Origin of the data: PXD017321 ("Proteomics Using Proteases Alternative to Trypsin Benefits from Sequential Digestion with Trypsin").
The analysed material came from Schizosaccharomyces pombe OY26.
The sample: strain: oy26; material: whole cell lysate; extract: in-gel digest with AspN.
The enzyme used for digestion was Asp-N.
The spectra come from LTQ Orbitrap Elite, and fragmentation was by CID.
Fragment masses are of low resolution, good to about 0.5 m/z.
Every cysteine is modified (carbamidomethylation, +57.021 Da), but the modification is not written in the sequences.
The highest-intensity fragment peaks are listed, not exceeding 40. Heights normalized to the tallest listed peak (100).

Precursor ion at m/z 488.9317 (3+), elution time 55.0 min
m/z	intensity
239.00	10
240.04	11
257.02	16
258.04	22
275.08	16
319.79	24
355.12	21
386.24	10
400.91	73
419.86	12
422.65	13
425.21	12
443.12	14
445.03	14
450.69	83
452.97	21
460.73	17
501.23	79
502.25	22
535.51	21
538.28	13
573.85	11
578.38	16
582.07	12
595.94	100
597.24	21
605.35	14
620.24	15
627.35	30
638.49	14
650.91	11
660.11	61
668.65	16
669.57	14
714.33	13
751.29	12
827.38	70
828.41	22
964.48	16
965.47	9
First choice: DRLLESLHPEQK
How sure: near certain, 99%
Chemical formula: C63H105N19O21 | Monoisotopic mass: 1463.7732 Da | Precursor error: +0.0 ppm | Share of listed intensity explained: 62% | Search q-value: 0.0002 | Taxon: Schizosaccharomyces pombe | Observed mass: 1463.773 Da | Residues whose order the peaks leave open: L3-E5, P9-E10
Fragment matches:
- y2, 275.08
- y4, 501.23
- y5 2+, 319.79
- y6, 751.29
- y7 2+, 419.86
- y10 2+, 597.24
- y11 3+, 450.69
- b5, 627.35
- b6, 714.33
- b7, 827.38
- b8, 964.48
- b10 2+, 595.94
- b11 2+, 660.11
- y5-H2O, 620.24
- b11-H2O 2+, 650.91
- y4 13C, 502.25
- b7 13C, 828.41
- b8 13C, 965.47